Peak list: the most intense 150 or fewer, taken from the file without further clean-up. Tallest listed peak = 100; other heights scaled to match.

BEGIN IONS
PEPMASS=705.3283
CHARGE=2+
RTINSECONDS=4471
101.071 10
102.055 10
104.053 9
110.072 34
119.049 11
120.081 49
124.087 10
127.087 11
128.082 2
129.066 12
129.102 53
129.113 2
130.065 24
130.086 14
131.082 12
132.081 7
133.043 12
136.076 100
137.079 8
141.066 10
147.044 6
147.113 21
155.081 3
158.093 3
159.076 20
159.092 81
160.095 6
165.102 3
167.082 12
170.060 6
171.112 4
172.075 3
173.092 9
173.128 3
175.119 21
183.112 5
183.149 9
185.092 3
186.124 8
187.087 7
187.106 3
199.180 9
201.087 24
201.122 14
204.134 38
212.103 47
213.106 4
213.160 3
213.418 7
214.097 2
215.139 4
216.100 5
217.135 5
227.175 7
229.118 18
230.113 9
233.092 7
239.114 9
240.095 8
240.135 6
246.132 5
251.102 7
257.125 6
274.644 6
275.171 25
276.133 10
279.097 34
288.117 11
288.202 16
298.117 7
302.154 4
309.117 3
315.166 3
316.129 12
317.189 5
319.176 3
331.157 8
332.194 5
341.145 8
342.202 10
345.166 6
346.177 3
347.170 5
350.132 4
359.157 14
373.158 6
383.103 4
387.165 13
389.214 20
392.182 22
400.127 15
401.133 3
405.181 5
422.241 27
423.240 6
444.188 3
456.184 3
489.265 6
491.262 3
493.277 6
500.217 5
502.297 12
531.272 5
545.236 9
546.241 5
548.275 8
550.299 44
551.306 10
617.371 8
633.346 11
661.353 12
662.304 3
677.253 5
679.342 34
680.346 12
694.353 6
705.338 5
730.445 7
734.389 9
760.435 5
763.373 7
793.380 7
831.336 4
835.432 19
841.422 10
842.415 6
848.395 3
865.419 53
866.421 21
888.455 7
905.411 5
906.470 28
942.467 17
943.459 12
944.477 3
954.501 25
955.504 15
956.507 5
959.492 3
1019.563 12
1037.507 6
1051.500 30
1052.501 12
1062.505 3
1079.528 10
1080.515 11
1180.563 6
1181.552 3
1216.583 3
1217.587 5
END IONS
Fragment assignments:
y1 +K 147.113
y2 +G 204.134
y3 +A 275.171
y4 +F 422.241
y5 +A 493.277
y6 +G 550.299
y7 +E 679.342
y8 +W 865.419
y9 +W 1051.500
b2 +AS 159.076
b3 +A 230.113
b4 +E 359.157
b5 +W 545.236
y1-H2O 129.102
y1-NH3 130.086
y2-H2O 186.124
y2-NH3 187.106
y8-NH3 848.395
b2-H2O 141.066
b3-H2O 212.103
b4-H2O 341.145
a2 131.082
GAF internal 276.133
SAE internal 288.117
GAFA internal 347.170
AEW internal 387.165
WEGA internal 444.188
immonium E 102.055
immonium F 120.081
immonium W 159.092
immonium W isotope 160.095
b3-H2O isotope 213.106
b5 isotope 546.241
y6 isotope 551.306
y7 isotope 680.346
y8 isotope 866.421
y9 isotope 1052.501
Potential peptides: {"ASAEWWEGAFAGK": 0.99}
Elemental formula: C66H88N16O19
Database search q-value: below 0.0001
Protein's organism: Dreissena polymorpha
Order not fixed by the main ion series: A1-S2

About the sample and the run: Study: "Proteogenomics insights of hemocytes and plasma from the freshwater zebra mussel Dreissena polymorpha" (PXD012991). Species sampled: Dreissena polymorpha. Enzymatic digestion was performed using trypsin. The mass spectrometer was Q Exactive.